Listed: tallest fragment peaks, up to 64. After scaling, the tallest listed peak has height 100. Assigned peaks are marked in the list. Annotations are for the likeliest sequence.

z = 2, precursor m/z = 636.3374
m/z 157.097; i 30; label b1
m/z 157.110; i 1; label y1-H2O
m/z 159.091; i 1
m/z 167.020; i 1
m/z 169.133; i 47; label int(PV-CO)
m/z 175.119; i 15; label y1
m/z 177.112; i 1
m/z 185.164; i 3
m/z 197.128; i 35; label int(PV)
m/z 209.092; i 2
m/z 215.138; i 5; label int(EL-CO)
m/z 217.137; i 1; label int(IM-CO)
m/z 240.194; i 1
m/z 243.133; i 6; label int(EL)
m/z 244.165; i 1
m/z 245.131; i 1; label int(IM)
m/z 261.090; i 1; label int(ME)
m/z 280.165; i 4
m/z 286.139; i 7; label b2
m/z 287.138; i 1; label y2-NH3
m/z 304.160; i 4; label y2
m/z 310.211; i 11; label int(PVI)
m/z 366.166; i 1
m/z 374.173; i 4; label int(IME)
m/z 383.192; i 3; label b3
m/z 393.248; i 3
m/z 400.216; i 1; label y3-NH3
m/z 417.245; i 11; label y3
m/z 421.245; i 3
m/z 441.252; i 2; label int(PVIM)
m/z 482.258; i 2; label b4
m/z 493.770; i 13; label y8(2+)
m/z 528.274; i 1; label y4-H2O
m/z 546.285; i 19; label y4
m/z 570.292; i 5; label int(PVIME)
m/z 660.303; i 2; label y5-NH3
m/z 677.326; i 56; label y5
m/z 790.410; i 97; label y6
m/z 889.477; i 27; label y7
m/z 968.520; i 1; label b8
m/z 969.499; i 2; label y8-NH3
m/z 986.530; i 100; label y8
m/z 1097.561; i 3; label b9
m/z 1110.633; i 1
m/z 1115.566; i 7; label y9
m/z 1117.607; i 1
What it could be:
  [Carbamyl]-LEPVIMELER: highly likely
Chemical formula: C55H94N14O18S; Explained intensity: 96%; Backbone bonds with an ion: 9 of 9; Precursor neutral mass: 1270.660 Da; Order taken from the database: none

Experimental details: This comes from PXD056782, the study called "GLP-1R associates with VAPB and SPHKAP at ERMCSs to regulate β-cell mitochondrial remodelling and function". Sample from Rattus norvegicus. Experimental condition: material: beta cell line (insulinoma cells); extract: anti-FLAG co-immunoprecipitate, on-bead tryptic digest. The protein sample was treated with trypsin for digestion. Fragment spectra were generated by HCD and measured on Q Exactive.